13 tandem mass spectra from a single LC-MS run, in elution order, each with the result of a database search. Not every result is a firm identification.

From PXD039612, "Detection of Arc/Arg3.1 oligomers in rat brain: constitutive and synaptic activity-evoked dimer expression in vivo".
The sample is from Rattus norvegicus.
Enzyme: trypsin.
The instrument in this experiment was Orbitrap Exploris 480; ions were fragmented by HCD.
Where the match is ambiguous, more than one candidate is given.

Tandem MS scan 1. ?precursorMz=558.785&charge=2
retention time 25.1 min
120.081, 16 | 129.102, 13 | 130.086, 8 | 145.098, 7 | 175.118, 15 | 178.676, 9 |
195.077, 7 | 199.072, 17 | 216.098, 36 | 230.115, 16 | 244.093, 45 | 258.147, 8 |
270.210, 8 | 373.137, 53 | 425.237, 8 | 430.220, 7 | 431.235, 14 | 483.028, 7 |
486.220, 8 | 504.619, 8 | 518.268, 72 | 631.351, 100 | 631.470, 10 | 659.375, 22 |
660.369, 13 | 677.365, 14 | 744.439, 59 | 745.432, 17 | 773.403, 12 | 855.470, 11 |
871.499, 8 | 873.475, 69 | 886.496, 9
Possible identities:
1. [Carbamidomethyl]-GEEILSGAQR, probability 55%
2. GE[Carbamidomethyl]EILSGAQR, probability 15%
Localization is not certain.
Peak assignments, assuming the first: [(631.351, "y6"), (518.268, "y5"), (873.475, "y8"), (744.439, "y7"), (373.137, "b3"), (244.093, "b2"), (216.098, "a2"), (175.118, "y1"), (431.235, "y4"), (855.470, "y8-H2O"), (486.220, "b4"), (258.147, "LSG internal")]

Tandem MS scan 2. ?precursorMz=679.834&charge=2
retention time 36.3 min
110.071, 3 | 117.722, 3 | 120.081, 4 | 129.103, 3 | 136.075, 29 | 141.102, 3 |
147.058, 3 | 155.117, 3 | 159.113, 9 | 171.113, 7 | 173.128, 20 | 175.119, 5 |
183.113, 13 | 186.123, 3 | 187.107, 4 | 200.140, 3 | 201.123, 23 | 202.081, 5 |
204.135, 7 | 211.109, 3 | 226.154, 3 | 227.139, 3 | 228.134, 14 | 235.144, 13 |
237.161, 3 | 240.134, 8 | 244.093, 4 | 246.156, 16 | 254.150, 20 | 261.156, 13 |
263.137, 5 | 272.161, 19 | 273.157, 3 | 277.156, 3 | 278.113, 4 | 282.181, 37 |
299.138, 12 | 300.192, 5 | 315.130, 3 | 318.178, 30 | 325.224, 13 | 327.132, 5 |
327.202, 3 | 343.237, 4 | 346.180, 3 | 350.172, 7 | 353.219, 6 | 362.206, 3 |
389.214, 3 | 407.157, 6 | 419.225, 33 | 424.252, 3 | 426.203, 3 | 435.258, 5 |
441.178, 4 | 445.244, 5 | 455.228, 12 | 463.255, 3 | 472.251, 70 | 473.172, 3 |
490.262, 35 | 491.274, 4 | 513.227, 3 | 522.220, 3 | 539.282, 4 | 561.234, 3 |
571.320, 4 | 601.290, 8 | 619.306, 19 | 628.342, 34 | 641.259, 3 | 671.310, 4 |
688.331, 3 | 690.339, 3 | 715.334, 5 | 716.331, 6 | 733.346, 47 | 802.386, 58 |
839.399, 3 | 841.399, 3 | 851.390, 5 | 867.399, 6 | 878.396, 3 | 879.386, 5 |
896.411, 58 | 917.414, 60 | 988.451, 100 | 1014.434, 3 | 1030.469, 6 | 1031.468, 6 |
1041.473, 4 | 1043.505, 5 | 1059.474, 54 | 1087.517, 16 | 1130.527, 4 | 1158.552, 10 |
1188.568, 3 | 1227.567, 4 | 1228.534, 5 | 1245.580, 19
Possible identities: unknown

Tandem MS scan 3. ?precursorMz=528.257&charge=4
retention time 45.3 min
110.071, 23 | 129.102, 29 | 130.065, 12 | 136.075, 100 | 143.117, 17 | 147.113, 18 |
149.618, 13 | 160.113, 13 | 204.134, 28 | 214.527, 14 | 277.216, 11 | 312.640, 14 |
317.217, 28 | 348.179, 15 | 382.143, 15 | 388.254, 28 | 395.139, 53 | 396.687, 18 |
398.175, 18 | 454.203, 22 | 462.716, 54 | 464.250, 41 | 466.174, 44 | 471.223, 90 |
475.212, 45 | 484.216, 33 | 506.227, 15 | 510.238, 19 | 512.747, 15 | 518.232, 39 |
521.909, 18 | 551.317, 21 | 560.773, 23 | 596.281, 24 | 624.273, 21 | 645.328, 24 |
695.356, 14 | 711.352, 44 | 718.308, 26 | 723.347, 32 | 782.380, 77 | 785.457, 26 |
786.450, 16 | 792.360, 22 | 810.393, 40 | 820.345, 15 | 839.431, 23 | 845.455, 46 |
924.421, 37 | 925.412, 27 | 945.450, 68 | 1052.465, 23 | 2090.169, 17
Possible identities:
1. KDH[Carbamidomethyl]ADVSNQLYAC[Carbamidomethyl]YAIGK, probability 20%
2. K[Carbamidomethyl]DHADVSNQLYAC[Carbamidomethyl]YAIGK, probability 15%
3. [Carbamidomethyl]-KDHADVSNQLYAC[Carbamidomethyl]YAIGK, probability 15%
4. KD[Carbamidomethyl]HADVSNQLYAC[Carbamidomethyl]YAIGK, probability 10%
Localization is not certain.
Peak assignments, assuming the first: [(136.075, "imm. Y"), (782.380, "y7"), (945.450, "y8"), (462.716, "b8 2+"), (395.139, "YAC[Carbamidomethyl] internal"), (711.352, "y6"), (466.174, "AC[Carbamidomethyl]YA internal"), (518.232, "b9-NH3 2+"), (924.421, "b8"), (723.347, "b6"), (129.102, "y1-H2O"), (388.254, "y4"), (317.217, "y3"), (204.134, "y2"), (596.281, "a5"), (1052.465, "b9"), (110.071, "imm. H"), (792.360, "b7-H2O"), (454.203, "b8-NH3 2+"), (624.273, "b5"), (551.317, "y5"), (147.113, "y1"), (396.687, "b7-H2O 2+"), (312.640, "b5 2+")]

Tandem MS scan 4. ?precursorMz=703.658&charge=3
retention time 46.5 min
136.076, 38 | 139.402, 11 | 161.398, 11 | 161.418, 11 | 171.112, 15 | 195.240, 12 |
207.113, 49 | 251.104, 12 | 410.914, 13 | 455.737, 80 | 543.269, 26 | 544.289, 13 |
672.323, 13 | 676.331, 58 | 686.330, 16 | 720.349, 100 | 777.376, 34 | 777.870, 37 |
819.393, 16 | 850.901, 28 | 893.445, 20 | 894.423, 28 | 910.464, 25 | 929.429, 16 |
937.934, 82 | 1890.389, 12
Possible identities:
1. AYSSFNPVMSDPNRPPC[Carbamidomethyl]R[Methyl], probability 30%
2. AYSSFNPVMSDPNR[Methyl]PPC[Carbamidomethyl]R, probability 10%
Localization is not certain.
Peak assignments, assuming the first: [(720.349, "y12 2+"), (937.934, "y16 2+"), (455.737, "y7 2+"), (207.113, "a2"), (136.076, "imm. Y"), (777.870, "y13 2+ iso1"), (777.376, "y13 2+"), (894.423, "y15 2+"), (850.901, "y14 2+"), (543.269, "y4"), (910.464, "y7"), (893.445, "y7-NH3"), (929.429, "y16-NH3 2+"), (251.104, "YS internal")]

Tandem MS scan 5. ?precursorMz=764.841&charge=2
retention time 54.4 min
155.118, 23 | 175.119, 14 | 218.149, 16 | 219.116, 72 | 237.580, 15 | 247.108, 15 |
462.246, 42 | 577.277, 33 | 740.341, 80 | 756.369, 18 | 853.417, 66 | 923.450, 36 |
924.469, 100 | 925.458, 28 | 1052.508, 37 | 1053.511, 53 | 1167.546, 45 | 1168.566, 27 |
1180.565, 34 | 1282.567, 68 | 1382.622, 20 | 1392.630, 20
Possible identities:
1. M[Oxidation]VDNEAIYDIC[Propionamide]R, probability 75%
Peak assignments: [(924.469, "y7"), (740.341, "y5"), (219.116, "a2"), (1282.567, "y10"), (853.417, "y6"), (1053.511, "y8"), (1167.546, "y9"), (462.246, "y3"), (577.277, "y4"), (247.108, "b2"), (175.119, "y1")]

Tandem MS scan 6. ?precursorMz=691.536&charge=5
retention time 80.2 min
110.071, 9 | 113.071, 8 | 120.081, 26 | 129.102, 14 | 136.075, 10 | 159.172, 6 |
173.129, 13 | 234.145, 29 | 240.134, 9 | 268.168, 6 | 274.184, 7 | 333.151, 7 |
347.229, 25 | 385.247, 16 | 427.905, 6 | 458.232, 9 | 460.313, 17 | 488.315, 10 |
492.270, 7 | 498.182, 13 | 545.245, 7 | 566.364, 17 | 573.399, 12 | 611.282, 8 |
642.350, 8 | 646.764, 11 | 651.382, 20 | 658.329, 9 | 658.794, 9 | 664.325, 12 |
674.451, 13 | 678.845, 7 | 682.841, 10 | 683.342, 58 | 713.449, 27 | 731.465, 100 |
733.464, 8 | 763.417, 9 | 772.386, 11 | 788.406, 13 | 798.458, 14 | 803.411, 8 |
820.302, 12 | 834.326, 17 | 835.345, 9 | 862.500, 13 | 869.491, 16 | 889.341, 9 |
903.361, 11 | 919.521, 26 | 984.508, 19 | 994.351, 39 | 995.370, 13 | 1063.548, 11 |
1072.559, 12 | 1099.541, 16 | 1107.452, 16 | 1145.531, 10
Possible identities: not identified

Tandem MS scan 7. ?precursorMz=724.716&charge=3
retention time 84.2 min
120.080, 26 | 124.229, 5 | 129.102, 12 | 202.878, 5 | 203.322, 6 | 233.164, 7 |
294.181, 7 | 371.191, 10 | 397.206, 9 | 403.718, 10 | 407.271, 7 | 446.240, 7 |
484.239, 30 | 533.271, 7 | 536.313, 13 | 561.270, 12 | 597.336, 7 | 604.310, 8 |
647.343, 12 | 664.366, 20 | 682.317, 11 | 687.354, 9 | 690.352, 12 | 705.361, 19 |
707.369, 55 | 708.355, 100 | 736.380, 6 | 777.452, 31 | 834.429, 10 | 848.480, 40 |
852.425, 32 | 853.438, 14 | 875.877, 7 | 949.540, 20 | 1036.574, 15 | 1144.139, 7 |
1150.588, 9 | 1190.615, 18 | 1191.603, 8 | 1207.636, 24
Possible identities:
1. GLKM[Oxidation]SATFIGNSTAIQELFK, probability 70%
2. GLKM[Oxidation]ASTFIGNSTAIQELFK, probability 10%
The fragments do not clearly separate these candidates.
Peak assignments, assuming the first: [(848.480, "y7"), (852.425, "b8"), (777.452, "y6"), (120.080, "imm. F"), (1207.636, "y11"), (664.366, "y5"), (949.540, "y8"), (705.361, "b7"), (1190.615, "y11-NH3"), (1036.574, "y9"), (536.313, "y4"), (129.102, "y1-H2O"), (647.343, "y5-NH3"), (371.191, "IQE internal"), (834.429, "b8-H2O"), (687.354, "b7-H2O"), (1150.588, "y10"), (604.310, "b6"), (294.181, "y2"), (533.271, "b5"), (407.271, "y3"), (446.240, "b4")]

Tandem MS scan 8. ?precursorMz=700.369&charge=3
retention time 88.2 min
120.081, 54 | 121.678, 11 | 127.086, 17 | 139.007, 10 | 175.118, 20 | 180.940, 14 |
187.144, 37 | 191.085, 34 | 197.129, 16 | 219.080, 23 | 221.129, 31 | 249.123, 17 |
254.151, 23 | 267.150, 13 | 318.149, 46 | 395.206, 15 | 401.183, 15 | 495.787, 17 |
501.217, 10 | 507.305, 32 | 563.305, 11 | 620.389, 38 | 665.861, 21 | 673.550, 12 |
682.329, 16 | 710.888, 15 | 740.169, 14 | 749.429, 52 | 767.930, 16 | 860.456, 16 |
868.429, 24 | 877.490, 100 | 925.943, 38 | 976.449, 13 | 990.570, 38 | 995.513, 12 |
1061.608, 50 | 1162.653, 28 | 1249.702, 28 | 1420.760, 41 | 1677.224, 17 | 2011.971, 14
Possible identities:
1. M[Oxidation]AVTFIGNSTAIQELFK[Carbamidomethyl]R, probability 75%
Peak assignments: [(877.490, "y6"), (120.081, "imm. F"), (749.429, "y5"), (1061.608, "y8"), (318.149, "b3"), (1420.760, "y12"), (990.570, "y7"), (620.389, "y4"), (191.085, "a2"), (507.305, "y3"), (221.129, "TF-CO internal"), (1162.653, "y9"), (1249.702, "y10"), (219.080, "b2"), (254.151, "y3 2+"), (175.118, "y1"), (249.123, "TF internal"), (495.787, "y7 2+"), (860.456, "y6-NH3"), (710.888, "y12 2+"), (401.183, "b4-H2O")]

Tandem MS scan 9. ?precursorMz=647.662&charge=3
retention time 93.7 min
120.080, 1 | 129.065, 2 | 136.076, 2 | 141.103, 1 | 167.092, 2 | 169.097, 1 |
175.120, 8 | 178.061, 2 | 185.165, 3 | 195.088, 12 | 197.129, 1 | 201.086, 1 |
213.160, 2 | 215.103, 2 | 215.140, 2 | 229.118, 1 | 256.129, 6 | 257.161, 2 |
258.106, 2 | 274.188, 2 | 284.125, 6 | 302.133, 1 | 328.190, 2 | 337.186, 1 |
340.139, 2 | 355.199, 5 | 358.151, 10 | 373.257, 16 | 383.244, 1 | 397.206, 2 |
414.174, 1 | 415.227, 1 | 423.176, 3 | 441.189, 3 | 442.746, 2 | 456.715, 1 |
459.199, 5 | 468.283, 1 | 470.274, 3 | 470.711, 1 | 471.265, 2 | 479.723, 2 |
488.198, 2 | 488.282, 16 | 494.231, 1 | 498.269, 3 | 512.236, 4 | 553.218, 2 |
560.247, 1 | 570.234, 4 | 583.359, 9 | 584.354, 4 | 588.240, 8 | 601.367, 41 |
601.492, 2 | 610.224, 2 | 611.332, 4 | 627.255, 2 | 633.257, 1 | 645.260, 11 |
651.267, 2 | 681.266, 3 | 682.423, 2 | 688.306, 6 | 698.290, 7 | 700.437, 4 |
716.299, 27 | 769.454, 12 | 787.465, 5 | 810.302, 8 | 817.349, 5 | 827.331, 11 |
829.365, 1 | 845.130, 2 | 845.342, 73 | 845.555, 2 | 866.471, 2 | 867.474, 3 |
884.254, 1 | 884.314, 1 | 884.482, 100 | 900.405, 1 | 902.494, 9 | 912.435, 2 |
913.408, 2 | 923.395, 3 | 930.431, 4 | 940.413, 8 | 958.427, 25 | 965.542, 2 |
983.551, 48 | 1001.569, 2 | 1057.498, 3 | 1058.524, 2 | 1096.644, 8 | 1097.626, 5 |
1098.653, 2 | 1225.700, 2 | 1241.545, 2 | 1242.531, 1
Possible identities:
1. GHYTEGAELVD[Dehydrated]SVLDVVR, probability 65%
2. GHYTEGAELVDS[Dehydrated]VLDVVR, probability 25%
Localization is not certain.
Peak assignments, assuming the first: [(884.482, "y8"), (845.342, "b8"), (983.551, "y9"), (601.367, "y5"), (716.299, "b7"), (958.427, "b9"), (373.257, "y3"), (488.282, "y4"), (769.454, "y7-H2O"), (195.088, "b2"), (645.260, "b6"), (827.331, "b8-H2O"), (358.151, "b3"), (583.359, "y5-H2O"), (1096.644, "y10"), (588.240, "b5"), (940.413, "b9-H2O"), (175.120, "y1"), (698.290, "b7-H2O"), (284.125, "VD[Dehydrated]S internal"), (688.306, "a7"), (817.349, "a8"), (459.199, "b4"), (787.465, "y7"), (930.431, "a9"), (700.437, "y6"), (570.234, "b5-H2O"), (1057.498, "b10"), (423.176, "b8 2+"), (185.165, "LV-CO internal"), (470.274, "y4-H2O"), (441.189, "b4-H2O"), (682.423, "y6-H2O"), (965.542, "y9-H2O"), (479.723, "b9 2+"), (167.092, "a2"), (274.188, "y2"), (627.255, "b6-H2O"), (1241.545, "b12"), (215.103, "DV internal"), (340.139, "b3-H2O"), (257.161, "y2-NH3"), (136.076, "imm. Y"), (213.160, "LV internal"), (866.471, "y8-H2O"), (442.746, "y8 2+"), (129.065, "GA internal"), (397.206, "LVD[Dehydrated]S internal"), (560.247, "a5"), (229.118, "LD internal"), (414.174, "b8-H2O 2+"), (470.711, "b9-H2O 2+"), (201.086, "AE internal")]

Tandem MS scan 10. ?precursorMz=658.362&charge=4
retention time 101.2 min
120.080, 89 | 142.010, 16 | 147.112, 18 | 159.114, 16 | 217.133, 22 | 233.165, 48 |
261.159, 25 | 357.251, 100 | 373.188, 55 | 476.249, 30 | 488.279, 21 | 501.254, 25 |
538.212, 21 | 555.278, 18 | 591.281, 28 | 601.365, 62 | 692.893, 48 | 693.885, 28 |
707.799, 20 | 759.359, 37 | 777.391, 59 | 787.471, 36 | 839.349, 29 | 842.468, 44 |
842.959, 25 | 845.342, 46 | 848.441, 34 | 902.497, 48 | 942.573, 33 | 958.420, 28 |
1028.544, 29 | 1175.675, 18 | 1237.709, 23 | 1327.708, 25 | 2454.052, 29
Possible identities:
1. FLSQPFQVAEVFTGHMGK[Carbamidomethyl]LVPLK, probability 30%
2. FLSQPFQVAEVFTGHM[Carbamidomethyl]GKLVPLK, probability 5%
Localization is not certain.
Peak assignments, assuming the first: [(357.251, "y3"), (120.080, "imm. F"), (373.188, "QPF internal"), (692.893, "y12 2+"), (233.165, "a2"), (842.468, "y15 2+"), (848.441, "b7"), (942.573, "y8"), (476.249, "b4"), (261.159, "b2"), (1237.709, "y11"), (147.112, "y1")]

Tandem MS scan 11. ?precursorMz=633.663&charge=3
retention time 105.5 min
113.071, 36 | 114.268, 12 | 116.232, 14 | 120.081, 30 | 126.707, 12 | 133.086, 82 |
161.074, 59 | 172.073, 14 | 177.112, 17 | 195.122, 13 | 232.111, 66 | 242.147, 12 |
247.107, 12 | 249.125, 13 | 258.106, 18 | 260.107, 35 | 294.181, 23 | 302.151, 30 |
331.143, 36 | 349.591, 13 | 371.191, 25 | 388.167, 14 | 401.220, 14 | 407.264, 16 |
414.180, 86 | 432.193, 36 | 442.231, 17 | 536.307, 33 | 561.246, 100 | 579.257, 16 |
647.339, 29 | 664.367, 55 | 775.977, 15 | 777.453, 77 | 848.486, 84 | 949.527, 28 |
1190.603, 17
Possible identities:
1. [Carbamidomethyl]-MAATFIGNSTAIQELFK, probability 70%
Peak assignments: [(561.246, "b5-H2O"), (414.180, "b4-H2O"), (848.486, "y7"), (777.453, "y6"), (232.111, "a2"), (161.074, "a1"), (664.367, "y5"), (432.193, "b4"), (331.143, "b3"), (260.107, "b2"), (536.307, "y4"), (120.081, "imm. F"), (647.339, "y5-NH3"), (949.527, "y8"), (371.191, "IQE internal"), (294.181, "y2"), (258.106, "QE internal"), (1190.603, "y11-NH3"), (442.231, "AIQE internal"), (579.257, "b5"), (407.264, "y3"), (172.073, "GN internal"), (249.125, "TF internal")]

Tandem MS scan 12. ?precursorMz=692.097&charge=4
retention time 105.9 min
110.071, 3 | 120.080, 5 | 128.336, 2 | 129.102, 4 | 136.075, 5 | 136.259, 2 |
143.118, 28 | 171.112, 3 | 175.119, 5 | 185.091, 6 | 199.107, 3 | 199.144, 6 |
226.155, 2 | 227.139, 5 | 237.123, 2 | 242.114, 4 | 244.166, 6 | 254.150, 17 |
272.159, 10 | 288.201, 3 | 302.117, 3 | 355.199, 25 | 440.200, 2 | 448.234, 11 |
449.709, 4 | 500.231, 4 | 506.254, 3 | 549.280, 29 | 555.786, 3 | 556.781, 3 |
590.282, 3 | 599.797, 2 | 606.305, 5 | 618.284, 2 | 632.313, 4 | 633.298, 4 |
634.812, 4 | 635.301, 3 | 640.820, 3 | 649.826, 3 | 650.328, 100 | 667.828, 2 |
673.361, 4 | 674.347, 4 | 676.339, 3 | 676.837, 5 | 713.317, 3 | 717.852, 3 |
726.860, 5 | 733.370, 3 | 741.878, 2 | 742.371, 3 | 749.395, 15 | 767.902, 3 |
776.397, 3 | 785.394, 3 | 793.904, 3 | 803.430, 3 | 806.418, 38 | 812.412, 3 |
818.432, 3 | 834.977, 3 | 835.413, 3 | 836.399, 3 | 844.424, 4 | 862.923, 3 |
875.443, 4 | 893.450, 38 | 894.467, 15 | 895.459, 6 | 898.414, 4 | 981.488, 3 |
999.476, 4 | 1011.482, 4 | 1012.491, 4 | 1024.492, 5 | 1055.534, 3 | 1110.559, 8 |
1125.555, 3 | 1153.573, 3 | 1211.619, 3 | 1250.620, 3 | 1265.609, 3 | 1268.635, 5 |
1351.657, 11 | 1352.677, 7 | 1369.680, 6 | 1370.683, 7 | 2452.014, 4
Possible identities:
1. [Carbamidomethyl]-LTTPTYGDLNHLVSATMSGVTTC[Carbamidomethyl]LR, probability 85%
Peak assignments: [(650.328, "y5"), (806.418, "y7"), (893.450, "y8"), (549.280, "y4"), (143.118, "a1"), (355.199, "b3-H2O"), (254.150, "b2-H2O"), (749.395, "y6"), (448.234, "y3"), (272.159, "b2"), (244.166, "a2"), (175.119, "y1"), (136.075, "imm. Y"), (1024.492, "y9"), (633.298, "y5-NH3"), (632.313, "y5-H2O"), (875.443, "y8-H2O"), (171.112, "b1"), (812.412, "b15-NH3 2+"), (776.397, "b14-H2O 2+"), (785.394, "b14 2+"), (733.370, "b13-NH3 2+"), (288.201, "y2"), (862.923, "b16-NH3 2+"), (1265.609, "y12-H2O"), (110.071, "imm. H"), (590.282, "y11-NH3 2+"), (199.107, "TP internal"), (741.878, "b13 2+")]

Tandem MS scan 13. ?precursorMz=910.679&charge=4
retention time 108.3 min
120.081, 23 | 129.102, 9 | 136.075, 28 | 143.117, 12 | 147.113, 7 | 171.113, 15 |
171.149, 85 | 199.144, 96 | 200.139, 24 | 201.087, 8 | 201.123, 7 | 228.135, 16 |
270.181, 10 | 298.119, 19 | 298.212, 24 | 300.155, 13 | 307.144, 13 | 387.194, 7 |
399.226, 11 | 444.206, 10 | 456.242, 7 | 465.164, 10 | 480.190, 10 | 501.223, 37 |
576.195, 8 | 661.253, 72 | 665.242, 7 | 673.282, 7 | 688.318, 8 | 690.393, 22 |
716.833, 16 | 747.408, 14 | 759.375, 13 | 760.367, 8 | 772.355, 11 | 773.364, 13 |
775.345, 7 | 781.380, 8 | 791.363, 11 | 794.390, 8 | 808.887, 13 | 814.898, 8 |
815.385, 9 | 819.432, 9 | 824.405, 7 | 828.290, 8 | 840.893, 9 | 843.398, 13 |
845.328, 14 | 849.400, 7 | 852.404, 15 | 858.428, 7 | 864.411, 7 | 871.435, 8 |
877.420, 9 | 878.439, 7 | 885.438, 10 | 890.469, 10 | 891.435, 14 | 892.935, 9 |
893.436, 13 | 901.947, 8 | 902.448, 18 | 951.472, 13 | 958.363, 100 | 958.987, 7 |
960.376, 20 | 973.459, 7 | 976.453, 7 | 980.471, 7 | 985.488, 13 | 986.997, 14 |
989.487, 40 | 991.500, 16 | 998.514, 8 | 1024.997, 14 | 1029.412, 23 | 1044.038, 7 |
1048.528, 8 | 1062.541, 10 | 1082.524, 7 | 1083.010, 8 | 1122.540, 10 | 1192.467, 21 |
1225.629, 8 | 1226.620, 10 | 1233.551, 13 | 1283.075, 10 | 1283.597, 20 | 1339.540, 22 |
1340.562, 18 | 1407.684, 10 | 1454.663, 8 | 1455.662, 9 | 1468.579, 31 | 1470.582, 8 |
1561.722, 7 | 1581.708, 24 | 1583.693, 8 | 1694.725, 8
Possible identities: none found